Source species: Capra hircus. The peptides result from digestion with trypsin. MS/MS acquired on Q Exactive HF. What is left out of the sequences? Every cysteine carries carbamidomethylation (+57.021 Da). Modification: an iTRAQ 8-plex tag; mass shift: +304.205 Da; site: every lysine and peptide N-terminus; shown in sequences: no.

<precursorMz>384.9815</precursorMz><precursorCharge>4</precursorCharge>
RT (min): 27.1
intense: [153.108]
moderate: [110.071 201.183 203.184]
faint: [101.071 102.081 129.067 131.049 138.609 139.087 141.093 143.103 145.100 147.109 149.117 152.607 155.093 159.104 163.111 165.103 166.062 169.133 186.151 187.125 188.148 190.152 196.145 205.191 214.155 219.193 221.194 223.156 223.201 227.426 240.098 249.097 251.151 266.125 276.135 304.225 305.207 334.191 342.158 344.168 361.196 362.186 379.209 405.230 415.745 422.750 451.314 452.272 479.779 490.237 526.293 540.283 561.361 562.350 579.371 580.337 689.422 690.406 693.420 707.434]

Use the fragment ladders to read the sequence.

The precursor appears at m/z 384.9815 with charge 4+; its neutral mass is 1535.897 Da.

The y-ion series, read from the C-terminus, with a start of 19.018 (water plus a proton):
y1 451.314: +432.296 = K(+304.21)
y2 579.371: +128.057 = Q
y3 707.434: +128.063 = Q
Delta mass, final y ion to intact peptide (MH+): 829.47 = a gap, not read here

Reading the b ions from the N-terminus, with a proton (1.007) as the start:
b1 452.272: +451.265 = F with the terminal +304.21
b2 580.337: +128.065 = Q
b3 693.420: +113.083 = L/I

Across the two ladders, b 693.420 to the complement of y 707.434: 137.06 = H

Record: peptide FQIHQQK, matched; mass 1535.903 Da, calculated. Telling L from I takes more than these masses.

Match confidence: firm, 99%
Annotated peaks: immonium H = 110.071, immonium Q = 101.071, y1 = 451.314, y4 2+ = 422.750, b2 = 580.337, b1 = 452.272, internal QIH = 379.209, y3-NH3 = 690.406, b3 = 693.420, y2-NH3 = 562.350, y2 = 579.371, y3 = 707.434, b4 2+ = 415.745, y2-H2O = 561.361, y3-H2O = 689.422, b5 2+ = 479.779